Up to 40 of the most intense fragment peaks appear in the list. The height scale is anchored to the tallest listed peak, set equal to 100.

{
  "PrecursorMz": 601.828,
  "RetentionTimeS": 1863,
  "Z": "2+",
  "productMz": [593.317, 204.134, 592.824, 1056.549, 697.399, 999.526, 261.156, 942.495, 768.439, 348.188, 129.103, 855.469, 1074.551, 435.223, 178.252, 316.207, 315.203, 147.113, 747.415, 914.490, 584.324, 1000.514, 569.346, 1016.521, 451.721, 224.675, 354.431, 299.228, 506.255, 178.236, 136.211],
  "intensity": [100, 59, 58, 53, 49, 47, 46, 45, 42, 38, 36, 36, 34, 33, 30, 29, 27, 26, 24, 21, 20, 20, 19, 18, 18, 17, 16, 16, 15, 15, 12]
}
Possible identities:
1. RLGELQASSGGK | 0.99
Elemental formula: C49H87N17O18
Monoisotopic mass: 1201.6415 Da
Cleavages seen: 7 of 11
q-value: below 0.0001
Stretches of unproven order: R1-L5
Labelled peaks:
129.103: y1-H2O
147.113: y1
204.134: y2
261.156: y3
348.188: y4
435.223: y5
506.255: y6
569.346: b5
592.824: parent-H2O 2+
593.317: parent-NH3 2+
697.399: b6
768.439: b7
855.469: b8
942.495: b9
999.526: b10
1056.549: b11

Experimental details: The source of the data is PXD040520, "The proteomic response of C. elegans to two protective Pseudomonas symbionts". Organism of origin: Caenorhabditis elegans. Protease used: trypsin. Instrument = Orbitrap Fusion Lumos; fragmentation = HCD.